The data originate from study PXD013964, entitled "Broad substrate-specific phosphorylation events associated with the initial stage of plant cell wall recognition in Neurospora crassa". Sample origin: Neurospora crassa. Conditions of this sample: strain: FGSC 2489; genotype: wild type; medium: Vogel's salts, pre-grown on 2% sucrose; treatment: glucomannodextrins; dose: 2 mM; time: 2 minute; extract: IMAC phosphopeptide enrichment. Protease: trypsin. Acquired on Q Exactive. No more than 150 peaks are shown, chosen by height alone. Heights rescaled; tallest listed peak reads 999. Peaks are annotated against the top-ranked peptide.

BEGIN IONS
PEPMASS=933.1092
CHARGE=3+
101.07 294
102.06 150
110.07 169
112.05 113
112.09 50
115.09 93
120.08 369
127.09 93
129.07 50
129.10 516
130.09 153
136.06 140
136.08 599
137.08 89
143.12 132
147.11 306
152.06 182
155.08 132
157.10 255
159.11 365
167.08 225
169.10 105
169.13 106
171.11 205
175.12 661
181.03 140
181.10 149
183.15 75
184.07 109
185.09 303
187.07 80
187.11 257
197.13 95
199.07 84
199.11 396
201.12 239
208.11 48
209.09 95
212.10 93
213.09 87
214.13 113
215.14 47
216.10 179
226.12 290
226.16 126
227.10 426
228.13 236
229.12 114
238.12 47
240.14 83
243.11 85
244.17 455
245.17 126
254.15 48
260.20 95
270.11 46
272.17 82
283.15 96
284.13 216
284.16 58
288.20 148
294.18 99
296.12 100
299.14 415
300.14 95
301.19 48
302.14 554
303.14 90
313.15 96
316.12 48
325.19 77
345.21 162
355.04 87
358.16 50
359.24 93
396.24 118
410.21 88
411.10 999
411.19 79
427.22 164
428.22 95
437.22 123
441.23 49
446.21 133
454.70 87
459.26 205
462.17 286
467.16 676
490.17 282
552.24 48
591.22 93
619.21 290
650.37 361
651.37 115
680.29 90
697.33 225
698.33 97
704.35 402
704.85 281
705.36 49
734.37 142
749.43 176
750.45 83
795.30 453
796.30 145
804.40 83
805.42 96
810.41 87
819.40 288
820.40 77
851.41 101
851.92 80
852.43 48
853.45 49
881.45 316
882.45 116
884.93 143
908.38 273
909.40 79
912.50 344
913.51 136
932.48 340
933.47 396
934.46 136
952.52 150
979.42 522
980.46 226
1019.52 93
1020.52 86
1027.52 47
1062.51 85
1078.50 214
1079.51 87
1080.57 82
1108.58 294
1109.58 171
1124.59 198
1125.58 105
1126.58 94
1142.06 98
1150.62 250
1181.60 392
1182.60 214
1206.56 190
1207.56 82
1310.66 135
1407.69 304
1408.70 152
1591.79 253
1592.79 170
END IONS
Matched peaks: 175.12: y(1) +R, 288.20: y(2) +I, 359.24: y(3) +A, 650.37: y(5) +YQ, 749.43: y(6) +V, 912.50: y(7) +Y, 1027.52: y(8) +D, 1124.59: y(9) +P, 1181.60: y(10) +G, 1310.66: y(11) +E, 1407.69: y(12) +P, 704.35: y(12)^2, 1591.79: y(14) +PS, 214.13: b(2) +RG, 680.29: b(6), 795.30: b(7) +D, 908.38: b(8) +L, 454.70: b(8)^2, 979.42: b(9) +A, 1078.50: b(10) +V, 1206.56: b(11) +Q, 851.41: y(15)-H2O^2, 283.15: b(3)-H3PO4, 396.24: b(4)-H3PO4, 697.33: b(7)-H3PO4, 810.41: b(8)-H3PO4, 881.45: b(9)-H3PO4, 441.23: b(9)-H3PO4^2, 1108.58: b(11)-H3PO4, 270.11: internal GPD, 284.13: internal PEG, 313.15: internal QPS, 325.19: internal VQP, 358.16: internal EDL, 410.21: internal QPSP, 101.07: imm Q, 102.06: imm E, 112.09: imm R-NH3, 136.08: imm Y, 137.08: imm Y M+1, 651.37: y(5) M+1, 698.33: b(7)-H3PO4 M+1, 704.85: y(12)^2 M+1, 705.36: y(12)^2 M+2, 851.92: y(15)-H2O^2 M+1, 852.43: y(15)-H2O^2 M+2, 882.45: b(9)-H3PO4 M+1, 1079.51: b(10) M+1, 1109.58: b(11)-H3PO4 M+1, 1125.58: y(9) M+1, 1126.58: y(9) M+2, 1182.60: y(10) M+1, 1207.56: b(11) M+1, 1408.70: y(12) M+1, 1592.79: y(14) M+1
Possible peptides:
- RGS[Phospho]LGEDLAVQPSPEGPDYVYQAIR [very strong, 99%]
Modifications: phosphorylation on S3
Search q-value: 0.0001
Taxon: Neurospora crassa